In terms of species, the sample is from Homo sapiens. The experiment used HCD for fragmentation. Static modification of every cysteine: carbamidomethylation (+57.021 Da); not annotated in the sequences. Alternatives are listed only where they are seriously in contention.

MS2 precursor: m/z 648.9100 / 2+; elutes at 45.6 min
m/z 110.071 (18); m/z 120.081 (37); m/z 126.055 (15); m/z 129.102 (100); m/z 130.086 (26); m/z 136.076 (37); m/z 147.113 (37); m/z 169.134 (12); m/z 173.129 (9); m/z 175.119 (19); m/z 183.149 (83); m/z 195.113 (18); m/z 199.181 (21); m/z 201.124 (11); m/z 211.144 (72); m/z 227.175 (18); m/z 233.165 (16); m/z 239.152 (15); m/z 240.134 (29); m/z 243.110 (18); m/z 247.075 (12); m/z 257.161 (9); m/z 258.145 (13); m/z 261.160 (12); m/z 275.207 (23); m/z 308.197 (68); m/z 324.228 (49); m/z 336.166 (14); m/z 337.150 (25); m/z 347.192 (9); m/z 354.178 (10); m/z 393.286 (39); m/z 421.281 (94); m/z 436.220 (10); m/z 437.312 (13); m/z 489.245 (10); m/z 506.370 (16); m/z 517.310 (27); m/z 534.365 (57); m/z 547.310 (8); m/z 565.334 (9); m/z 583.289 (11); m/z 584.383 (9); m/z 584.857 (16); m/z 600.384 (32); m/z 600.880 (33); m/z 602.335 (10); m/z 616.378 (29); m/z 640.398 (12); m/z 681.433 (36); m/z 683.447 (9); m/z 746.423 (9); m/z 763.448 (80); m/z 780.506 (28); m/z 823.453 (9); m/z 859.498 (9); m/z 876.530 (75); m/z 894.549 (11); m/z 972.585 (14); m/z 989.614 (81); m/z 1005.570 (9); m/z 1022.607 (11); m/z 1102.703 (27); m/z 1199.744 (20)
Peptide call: PPIIIFVNQKK, highly likely, 90%
Modifications: none
Formula: C63H105N15O14
Precursor error: +6.9 ppm
Matched intensity: 79%
Bonds covered: 10 of 10
Protein: Probable ATP-dependent RNA helicase DDX23 (DDX23, Q9BUQ8)
Observed mass: 1295.805 Da
Residues whose order the peaks leave open: none
Peak labels: 129.10 (y1-H2O), 421.28 (b4), 183.15 (internal PI-CO), 989.61 (y8), 763.45 (y6), 876.53 (y7), 211.14 (internal PI), 308.20 (b3), 534.37 (b5), 324.23 (internal PII), 393.29 (a4), 147.11 (y1), 120.08 (immonium F), 681.43 (b6), 600.38 (y10++), 616.38 (y5), 780.51 (b7), 517.31 (y4), 1102.70 (y9), 130.09 (y1-NH3), 275.21 (y2), 199.18 (internal II-CO), 1199.74 (y10), 227.18 (internal II), 195.11 (b2), 243.11 (internal NQ), 233.17 (internal IF-CO), 506.37 (a5), 972.59 (y8-NH3), 437.31 (internal PIII), 640.40 (precursor-NH3++), 261.16 (internal IF), 894.55 (b8), 1022.61 (b9), 489.25 (internal FVNQ), 746.42 (y6-NH3), 683.45 (internal PIIIFV), 859.50 (y7-NH3), 1005.57 (b9-NH3), 257.16 (internal QK), 584.38 (internal PIIIF)